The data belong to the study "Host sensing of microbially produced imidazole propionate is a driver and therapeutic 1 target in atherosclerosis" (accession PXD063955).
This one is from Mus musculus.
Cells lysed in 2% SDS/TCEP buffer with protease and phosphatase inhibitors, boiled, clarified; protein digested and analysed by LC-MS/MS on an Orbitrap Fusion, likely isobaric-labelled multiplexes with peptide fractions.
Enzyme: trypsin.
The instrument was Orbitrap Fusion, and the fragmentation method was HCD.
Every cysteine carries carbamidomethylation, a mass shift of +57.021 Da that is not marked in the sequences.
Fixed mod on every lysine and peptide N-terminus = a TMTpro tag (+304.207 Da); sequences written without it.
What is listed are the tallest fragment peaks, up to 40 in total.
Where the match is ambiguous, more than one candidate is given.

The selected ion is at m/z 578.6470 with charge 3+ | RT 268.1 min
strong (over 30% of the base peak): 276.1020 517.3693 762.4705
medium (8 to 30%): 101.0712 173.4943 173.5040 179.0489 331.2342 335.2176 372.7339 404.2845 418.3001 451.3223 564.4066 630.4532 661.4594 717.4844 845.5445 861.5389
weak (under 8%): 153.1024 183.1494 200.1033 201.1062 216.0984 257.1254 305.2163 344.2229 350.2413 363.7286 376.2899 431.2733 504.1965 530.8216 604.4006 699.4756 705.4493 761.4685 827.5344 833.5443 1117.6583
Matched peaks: 179.0489 y1, 276.1020 y2, 504.1965 y4, 404.2845 b1, 517.3693 b2, 604.4006 b3, 705.4493 b4, 762.4705 b5, 861.5389 b6, 1117.6583 b9, 376.2899 a1, 833.5443 a6, 200.1033 int(QA), 257.1254 int(QAG), 101.0712 imm Q, 305.2163 intact tag
Top hit: VISTGVQAGIPMPC
ID confidence: 0.99
Could also be: none
Mods: only the fixed ones; Theoretical neutral mass: 1732.9177 Da; Cleavages seen: 10 of 13; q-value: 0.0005; Neutral mass: 1732.919 Da; Residues the ladder does not order: Q7-G9, P11-M12